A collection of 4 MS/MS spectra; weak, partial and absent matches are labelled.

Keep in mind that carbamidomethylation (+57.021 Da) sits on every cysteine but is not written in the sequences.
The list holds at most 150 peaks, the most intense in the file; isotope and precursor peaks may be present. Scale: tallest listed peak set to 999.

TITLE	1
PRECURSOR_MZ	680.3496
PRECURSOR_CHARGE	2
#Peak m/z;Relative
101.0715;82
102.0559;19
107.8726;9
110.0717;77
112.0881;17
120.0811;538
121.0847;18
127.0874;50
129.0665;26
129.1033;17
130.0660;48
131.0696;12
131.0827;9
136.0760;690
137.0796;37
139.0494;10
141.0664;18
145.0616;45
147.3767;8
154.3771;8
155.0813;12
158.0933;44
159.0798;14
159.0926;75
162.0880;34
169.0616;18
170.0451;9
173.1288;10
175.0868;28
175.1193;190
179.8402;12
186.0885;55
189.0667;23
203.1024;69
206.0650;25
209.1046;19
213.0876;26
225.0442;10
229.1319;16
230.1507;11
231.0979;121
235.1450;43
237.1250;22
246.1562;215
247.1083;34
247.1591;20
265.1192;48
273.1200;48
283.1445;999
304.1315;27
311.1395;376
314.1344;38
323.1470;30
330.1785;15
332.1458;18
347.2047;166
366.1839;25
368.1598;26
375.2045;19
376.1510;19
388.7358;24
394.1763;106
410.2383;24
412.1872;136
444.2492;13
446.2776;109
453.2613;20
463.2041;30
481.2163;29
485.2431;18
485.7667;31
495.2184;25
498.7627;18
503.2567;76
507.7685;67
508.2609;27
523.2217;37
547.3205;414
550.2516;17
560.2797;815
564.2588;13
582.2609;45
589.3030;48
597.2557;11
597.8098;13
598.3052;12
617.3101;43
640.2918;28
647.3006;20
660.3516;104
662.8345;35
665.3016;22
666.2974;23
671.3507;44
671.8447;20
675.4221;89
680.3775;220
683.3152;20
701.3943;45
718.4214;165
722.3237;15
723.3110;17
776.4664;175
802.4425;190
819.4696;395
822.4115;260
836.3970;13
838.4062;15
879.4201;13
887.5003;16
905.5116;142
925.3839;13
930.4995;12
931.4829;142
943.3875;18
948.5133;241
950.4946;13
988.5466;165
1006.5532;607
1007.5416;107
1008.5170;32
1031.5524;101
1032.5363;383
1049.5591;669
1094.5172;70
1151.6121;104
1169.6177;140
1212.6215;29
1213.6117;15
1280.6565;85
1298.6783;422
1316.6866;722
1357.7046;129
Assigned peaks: 175.1193: y1, 246.1562: y2, 347.2047: y3, 446.2776: y4, 547.3205: y5, 718.4214: y6, 819.4696: y7, 410.2383: y7++, 948.5133: y8, 1049.5591: y9, 1212.6215: y10, 311.1395: b2, 412.1872: b3, 158.0933: y1-NH3, 229.1319: y2-NH3, 330.1785: y3-NH3, 701.3943: y6-NH3, 802.4425: y7-NH3, 930.4995: y8-H2O, 931.4829: y8-NH3, 1031.5524: y9-H2O, 1032.5363: y9-NH3, 597.8098: y10-H2O++, 394.1763: b3-H2O, 523.2217: b4-H2O, 283.1445: a2, 671.3507: parent-H2O++, 203.1024: TE-CO internal, 213.0876: TE-H2O internal, 231.0979: TE internal, 237.1250: YT-CO internal, 247.1083: YT-H2O internal, 265.1192: YT internal, 314.1344: TET-H2O internal, 332.1458: TET internal, 102.0559: Imm-E, 112.0881: Imm-R-NH3, 120.0811: Imm-F, 136.0760: Imm-Y, 121.0847: Imm-F iso1, 137.0796: Imm-Y iso1, 247.1591: y2 iso1
Proposed peptide: FYTETK(carb)TVTAR
Conf.: 90%
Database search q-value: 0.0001 | From protein: Methylmalonate-semialdehyde dehydrogenase [acylating] (mmsA, P28810) | Protein's organism: Pseudomonas aeruginosa

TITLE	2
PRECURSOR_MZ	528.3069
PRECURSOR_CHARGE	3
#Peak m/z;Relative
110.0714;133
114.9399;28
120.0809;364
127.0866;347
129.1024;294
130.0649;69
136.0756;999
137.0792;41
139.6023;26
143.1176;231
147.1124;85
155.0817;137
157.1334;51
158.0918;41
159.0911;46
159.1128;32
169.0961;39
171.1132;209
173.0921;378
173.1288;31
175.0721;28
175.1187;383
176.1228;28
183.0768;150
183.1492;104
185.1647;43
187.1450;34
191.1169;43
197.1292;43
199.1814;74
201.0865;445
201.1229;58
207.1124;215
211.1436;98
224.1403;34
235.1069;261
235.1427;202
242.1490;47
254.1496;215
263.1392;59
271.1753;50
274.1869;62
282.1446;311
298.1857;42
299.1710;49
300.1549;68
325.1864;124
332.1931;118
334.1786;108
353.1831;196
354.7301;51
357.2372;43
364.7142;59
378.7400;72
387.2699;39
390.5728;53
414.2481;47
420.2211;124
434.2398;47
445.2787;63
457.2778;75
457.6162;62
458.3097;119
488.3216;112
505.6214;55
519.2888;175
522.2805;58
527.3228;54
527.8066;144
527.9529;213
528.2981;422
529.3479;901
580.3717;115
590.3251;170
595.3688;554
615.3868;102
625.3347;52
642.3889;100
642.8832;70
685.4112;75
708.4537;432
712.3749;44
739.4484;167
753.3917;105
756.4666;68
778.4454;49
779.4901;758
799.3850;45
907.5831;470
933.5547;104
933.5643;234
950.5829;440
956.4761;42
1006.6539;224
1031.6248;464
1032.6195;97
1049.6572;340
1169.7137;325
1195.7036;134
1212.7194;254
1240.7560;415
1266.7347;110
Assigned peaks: 175.1187: y1, 274.1869: y2, 387.2699: y3, 458.3097: y4, 595.3688: y5, 298.1857: y5++, 708.4537: y6, 354.7301: y6++, 779.4901: y7, 950.5829: y8, 1049.6572: y9, 1212.7194: y10, 642.3889: y11++, 201.0865: b2, 300.1549: b3, 158.0918: y1-NH3, 933.5643: y8-NH3, 1195.7036: y10-NH3, 1266.7347: y11-NH3, 183.0768: b2-H2O, 282.1446: b3-H2O, 353.1831: b4-H2O, 173.0921: a2, 143.1176: AV-CO internal, 171.1132: AV internal, 207.1124: AY-CO internal, 235.1069: AY internal, 235.1427: YV-CO internal, 242.1490: AVA internal, 263.1392: YV internal, 271.1753: VK(carb) internal, 334.1786: VAY internal, 434.2398: YVK(carb) internal, 110.0714: Imm-H, 136.0756: Imm-Y, 137.0792: Imm-Y iso1, 176.1228: y1 iso1
Proposed peptide: EAVAYVK(carb)AIHALVR
Conf.: 90%
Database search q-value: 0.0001 | From protein: Aspartyl/glutamyl-tRNA(Asn/Gln) amidotransferase subunit B (gatB, Q9HVT7) | Protein's organism: Pseudomonas aeruginosa

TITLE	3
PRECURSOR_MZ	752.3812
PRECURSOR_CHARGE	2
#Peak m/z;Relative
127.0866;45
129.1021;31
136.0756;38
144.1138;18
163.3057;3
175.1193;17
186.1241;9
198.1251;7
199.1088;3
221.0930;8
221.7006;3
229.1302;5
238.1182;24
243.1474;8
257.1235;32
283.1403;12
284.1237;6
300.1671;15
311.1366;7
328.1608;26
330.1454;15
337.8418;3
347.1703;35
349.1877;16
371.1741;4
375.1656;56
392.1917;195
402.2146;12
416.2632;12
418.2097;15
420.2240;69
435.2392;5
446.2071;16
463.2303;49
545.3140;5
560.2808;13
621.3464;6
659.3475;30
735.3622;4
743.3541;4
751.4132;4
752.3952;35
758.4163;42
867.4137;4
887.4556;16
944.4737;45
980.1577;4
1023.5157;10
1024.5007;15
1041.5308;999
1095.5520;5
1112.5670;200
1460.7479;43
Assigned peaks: 175.1193: y1, 416.2632: y3, 659.3475: y5, 758.4163: y6, 887.4556: y7, 944.4737: y8, 1041.5308: y9, 1112.5670: y10, 221.0930: b2, 392.1917: b3, 463.2303: b4, 560.2808: b5, 1023.5157: y9-H2O, 1024.5007: y9-NH3, 1095.5520: y10-NH3, 375.1656: b3-NH3, 446.2071: b4-NH3, 229.1302: GK(carb) internal, 284.1237: PGE internal, 300.1671: GK(carb)A internal, 136.0756: Imm-Y
Proposed peptide: YGK(carb)APGEVNEQLR
Conf.: 60%
Not ruled out: (carb)-YGKAPGEVNEQLR 25%

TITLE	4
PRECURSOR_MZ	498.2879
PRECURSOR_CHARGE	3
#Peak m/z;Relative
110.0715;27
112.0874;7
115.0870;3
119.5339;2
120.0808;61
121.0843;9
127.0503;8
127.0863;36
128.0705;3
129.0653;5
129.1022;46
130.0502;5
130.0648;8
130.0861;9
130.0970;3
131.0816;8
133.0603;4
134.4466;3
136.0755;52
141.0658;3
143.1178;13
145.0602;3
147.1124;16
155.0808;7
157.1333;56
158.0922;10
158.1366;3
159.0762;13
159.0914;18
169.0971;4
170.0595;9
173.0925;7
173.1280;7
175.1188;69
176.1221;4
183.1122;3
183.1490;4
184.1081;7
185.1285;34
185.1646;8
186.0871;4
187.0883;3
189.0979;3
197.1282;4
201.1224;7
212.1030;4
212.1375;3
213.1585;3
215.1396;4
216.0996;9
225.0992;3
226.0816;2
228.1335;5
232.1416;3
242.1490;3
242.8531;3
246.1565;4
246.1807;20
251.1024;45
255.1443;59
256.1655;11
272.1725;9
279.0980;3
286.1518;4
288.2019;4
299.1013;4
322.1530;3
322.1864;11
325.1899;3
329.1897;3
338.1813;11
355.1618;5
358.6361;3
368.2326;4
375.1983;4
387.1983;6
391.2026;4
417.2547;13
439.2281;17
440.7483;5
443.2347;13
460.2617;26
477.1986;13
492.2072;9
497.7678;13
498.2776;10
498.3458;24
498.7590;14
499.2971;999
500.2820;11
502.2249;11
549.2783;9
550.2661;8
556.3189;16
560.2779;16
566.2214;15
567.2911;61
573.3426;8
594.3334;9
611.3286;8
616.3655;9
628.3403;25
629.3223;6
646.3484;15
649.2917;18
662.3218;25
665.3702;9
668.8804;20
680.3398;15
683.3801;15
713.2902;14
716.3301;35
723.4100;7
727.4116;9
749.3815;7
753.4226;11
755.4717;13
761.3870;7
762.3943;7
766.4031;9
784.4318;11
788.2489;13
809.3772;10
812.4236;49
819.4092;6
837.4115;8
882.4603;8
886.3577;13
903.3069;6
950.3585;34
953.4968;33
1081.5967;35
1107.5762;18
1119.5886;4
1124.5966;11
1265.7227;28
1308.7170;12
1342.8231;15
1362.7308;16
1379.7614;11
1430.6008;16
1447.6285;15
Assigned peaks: 147.1124: y1, 246.1807: y2, 616.3655: y6, 753.4226: y7, 882.4603: y8, 953.4968: y9, 1124.5966: y10, 1308.7170: y12, 1379.7614: y13, 185.1285: b2, 256.1655: b3, 129.1022: y1-H2O, 130.0861: y1-NH3, 1107.5762: y10-NH3, 646.3484: y12-NH3++, 1362.7308: y13-NH3, 723.4100: b7-NH3, 665.3702: b13-NH3++, 157.1333: a2, 110.0715: Imm-H, 158.1366: a2 iso1
Proposed peptide: IAAIK(carb)AEHAGLEVK
Conf.: 90%
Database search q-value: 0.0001 | From protein: Bifunctional purine biosynthesis protein PurH (purH, Q9HUV9) | Protein's organism: Pseudomonas aeruginosa

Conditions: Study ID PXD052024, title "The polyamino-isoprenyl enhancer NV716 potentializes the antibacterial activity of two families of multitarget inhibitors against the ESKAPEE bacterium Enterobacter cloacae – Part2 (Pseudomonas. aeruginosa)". The sample analysed here came from Pseudomonas aeruginosa BWHPSA046. Digestion was done with trypsin. Acquisition was done on Q Exactive Plus. Charge deconvolution was applied to those fragments whose charge was readable.